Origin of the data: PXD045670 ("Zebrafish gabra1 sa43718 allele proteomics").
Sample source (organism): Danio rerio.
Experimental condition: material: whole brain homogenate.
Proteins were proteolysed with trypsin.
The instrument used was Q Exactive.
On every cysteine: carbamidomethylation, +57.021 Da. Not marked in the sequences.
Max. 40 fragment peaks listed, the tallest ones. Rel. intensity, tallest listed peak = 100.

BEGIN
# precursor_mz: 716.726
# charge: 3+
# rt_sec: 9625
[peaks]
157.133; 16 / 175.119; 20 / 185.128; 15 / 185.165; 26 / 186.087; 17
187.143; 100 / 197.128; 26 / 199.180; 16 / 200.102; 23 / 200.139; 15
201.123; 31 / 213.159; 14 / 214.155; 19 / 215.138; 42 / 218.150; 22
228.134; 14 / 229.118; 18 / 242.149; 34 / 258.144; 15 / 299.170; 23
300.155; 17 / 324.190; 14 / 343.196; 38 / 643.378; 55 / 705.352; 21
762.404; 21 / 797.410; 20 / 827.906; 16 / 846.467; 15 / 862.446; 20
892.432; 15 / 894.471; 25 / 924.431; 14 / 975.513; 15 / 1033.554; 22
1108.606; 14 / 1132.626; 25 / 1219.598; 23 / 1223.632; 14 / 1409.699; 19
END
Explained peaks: 218.150 is y2; 643.378 is y6; 894.471 is y8; 1108.606 is y10; 1223.632 is y11; 1409.699 is y13; 705.352 is y13++; 797.410 is y15++; 215.138 is b2; 343.196 is b3; 200.139 is y2-H2O; 201.123 is y2-NH3; 197.128 is b2-H2O; 187.143 is a2; 157.133 is internal AL-CO; 185.128 is internal AL; 185.165 is internal LV-CO; 213.159 is internal LV; 214.155 is internal LQ-CO; 228.134 is internal IN; 229.118 is internal LD; 242.149 is internal LQ; 300.155 is internal ALD
Putative peptide: TLQLVALDADTINHPSQLAK - 0.90
Modifications: none
Matched intensity: 66%
Cleavages seen: 9 of 19
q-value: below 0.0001
Precursor neutral mass: 2147.156 Da
Residues the ladder does not order: T1-L2, L4-V5, A6-L7, D8-A9, T11-I12, N13-H14, P15-L18, A19-K20